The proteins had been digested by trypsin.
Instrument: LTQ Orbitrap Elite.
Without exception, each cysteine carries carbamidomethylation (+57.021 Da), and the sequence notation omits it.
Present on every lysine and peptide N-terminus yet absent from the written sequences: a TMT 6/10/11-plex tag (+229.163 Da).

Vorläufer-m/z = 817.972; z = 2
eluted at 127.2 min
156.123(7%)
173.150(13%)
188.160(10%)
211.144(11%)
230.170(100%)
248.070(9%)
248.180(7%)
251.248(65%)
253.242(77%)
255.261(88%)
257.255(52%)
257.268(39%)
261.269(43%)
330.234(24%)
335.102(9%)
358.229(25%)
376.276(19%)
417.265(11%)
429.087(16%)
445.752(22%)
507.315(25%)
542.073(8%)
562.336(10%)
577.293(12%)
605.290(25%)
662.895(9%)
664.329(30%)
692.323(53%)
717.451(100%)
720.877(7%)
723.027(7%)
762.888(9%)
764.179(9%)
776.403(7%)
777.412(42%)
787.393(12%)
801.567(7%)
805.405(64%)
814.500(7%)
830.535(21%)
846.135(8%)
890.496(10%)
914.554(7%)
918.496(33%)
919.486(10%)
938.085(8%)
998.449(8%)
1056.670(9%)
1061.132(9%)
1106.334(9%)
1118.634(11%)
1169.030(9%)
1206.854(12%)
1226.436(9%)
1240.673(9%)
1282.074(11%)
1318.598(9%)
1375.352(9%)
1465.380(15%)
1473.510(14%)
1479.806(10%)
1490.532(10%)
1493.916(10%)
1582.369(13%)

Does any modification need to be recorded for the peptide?
No, nothing to report.

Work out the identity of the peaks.
whole tag (230.170), a1 (330.234), SCS internal (335.102), b1 (358.229), y1 (376.276), a2 (417.265), y2 (507.315), a3 (577.293), b3 (605.290), a4 (664.329), b4 (692.323), y4 (717.451), a5 (777.412), b5-H2O (787.393), b5 (805.405), y5 (830.535), a6 (890.496), b6 (918.496)

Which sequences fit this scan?
#1 QSCSILPLMK (confidence 99%)

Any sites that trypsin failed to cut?
No, none.